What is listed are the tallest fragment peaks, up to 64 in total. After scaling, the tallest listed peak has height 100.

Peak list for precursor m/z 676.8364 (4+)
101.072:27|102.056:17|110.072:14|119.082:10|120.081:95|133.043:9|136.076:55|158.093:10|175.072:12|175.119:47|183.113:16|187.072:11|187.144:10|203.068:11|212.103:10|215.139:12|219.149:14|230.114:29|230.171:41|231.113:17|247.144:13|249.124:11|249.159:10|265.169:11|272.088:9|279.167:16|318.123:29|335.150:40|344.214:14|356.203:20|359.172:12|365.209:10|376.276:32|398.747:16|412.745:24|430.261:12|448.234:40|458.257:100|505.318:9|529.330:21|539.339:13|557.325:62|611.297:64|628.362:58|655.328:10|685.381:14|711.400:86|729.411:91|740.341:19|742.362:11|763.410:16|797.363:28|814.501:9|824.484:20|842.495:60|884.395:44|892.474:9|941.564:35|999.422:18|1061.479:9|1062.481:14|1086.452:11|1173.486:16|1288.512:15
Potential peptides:
1. [+229.1629]-NNVATLVFTQVDSSDSGEYIC[+57.0215]R | confident
Modified residues: a TMT 6/10/11-plex tag on the N-terminus and carbamidomethylation on C21 | Share of listed intensity explained: 82% | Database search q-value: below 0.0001 | Species: Mus musculus | Observed mass: 2703.316 Da | Stretches of unproven order: F8-V11
Peak annotations:
101.072	immonium Q
102.056	immonium E
120.081	immonium F
133.043	immonium C(cam)
136.076	immonium Y
158.093	y1-17
175.072	int. SS
175.119	y1
187.072	int. GE
187.144	int. TL-28
203.068	int. DS
212.103	int. TQ-18
215.139	int. TL
219.149	int. VF-28
230.114	int. TQ
230.171	intact tag
231.113	int. FT-18
247.144	int. VF
249.124	int. FT
318.123	y2-17
335.150	y2
344.214	b1
430.261	a2
448.234	y3
458.257	b2
529.330	a3
557.325	b3
611.297	y4
628.362	b4
711.400	b5-18
729.411	b5
740.341	y5
797.363	y6
814.501	a6
824.484	b6-18
842.495	b6
884.395	y7
941.564	b7
999.422	y8
1086.452	y9
1173.486	y10
1288.512	y11

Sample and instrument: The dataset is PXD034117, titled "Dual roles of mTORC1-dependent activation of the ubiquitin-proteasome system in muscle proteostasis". In terms of species, the sample is from Mus musculus. Sample details: material: skeletal muscle. The digestion used trypsin. Data were collected on Q Exactive HF.